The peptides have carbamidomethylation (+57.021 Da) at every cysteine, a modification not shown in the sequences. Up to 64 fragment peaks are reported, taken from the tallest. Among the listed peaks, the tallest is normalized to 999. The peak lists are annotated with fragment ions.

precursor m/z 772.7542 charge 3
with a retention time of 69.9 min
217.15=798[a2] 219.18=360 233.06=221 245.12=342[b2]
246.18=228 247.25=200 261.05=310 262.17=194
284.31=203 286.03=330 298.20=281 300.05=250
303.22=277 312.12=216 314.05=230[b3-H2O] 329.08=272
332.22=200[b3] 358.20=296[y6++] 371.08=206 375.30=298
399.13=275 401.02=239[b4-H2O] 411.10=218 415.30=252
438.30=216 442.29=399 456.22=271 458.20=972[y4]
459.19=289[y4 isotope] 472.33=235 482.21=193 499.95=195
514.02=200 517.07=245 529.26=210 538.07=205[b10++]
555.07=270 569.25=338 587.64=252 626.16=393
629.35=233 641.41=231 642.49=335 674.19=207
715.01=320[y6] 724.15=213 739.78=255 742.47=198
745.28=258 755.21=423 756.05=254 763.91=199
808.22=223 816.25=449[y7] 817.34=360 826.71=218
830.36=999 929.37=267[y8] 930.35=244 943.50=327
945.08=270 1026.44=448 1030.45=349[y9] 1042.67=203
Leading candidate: MISSEVLNSIVLTLTEQPDVK
Posterior probability: 0.90
Modifications: none | Formula: C101H174N24O35S | Precursor mass error: +4.9 ppm | Intensity explained: 26% | Bonds covered: 8 of 20 | Source protein: Spore germination protein GerM (gerM, P39072) | Location: 311-331 | Protein's organism: Bacillus subtilis

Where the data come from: This one is from Bacillus subtilis subsp. subtilis NCIB 3610 = ATCC 6051 = DSM 10. Experimental condition: strain: NCIB 3610; material: pellicle biofilm cells; time: 32 h. Protein digestion was performed with trypsin. The fragments were produced by HCD. MS2 resolution: low (0.5 m/z tolerance).